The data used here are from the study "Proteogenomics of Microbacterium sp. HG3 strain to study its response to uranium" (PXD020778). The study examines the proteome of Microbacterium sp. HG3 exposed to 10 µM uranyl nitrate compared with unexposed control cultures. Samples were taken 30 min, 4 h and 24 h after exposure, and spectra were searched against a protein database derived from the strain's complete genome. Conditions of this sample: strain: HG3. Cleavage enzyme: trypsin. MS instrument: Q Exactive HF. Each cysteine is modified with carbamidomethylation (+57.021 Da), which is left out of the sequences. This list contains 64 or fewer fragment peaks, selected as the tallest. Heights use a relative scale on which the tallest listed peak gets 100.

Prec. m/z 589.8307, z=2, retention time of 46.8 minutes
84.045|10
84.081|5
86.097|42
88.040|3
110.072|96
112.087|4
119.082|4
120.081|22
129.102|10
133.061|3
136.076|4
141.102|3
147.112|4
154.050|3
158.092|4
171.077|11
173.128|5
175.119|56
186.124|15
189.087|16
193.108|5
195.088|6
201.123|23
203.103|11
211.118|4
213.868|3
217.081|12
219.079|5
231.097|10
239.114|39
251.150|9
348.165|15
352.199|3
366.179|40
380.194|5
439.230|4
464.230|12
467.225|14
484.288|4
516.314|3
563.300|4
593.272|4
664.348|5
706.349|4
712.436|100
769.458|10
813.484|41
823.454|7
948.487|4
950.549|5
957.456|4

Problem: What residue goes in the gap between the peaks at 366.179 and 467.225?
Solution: It works out to 101.046, which fits threonine (T) (residue mass 101.048).

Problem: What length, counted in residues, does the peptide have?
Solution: It has 10 residues.

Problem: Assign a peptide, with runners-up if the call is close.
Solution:
- DIHTPVLLDR - almost certain, 99%

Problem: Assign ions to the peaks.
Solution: 86.097 = L/I immonium | 88.040 = a1 | 110.072 = H immonium | 112.087 = R-NH3 immonium | 158.092 = y1-NH3 | 175.119 = y1 | 201.123 = a2 | 211.118 = int HT-CO | 239.114 = int HT | 251.150 = int IH | 348.165 = b3-H2O | 352.199 = int IHT | 366.179 = b3 | 439.230 = a4 | 467.225 = b4 | 516.314 = y4 | 712.436 = y6 | 813.484 = y7 | 950.549 = y8

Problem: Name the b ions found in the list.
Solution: b3 and b4.

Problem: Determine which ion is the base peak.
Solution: The m/z 712.436 peak is y6, meaning the last 6 residues (PVLLDR), charge 1+.

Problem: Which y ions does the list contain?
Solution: y1, y4, y6, y7 and y8.

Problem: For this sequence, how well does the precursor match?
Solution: +1.1 ppm, based on a calculated m/z of 589.8300.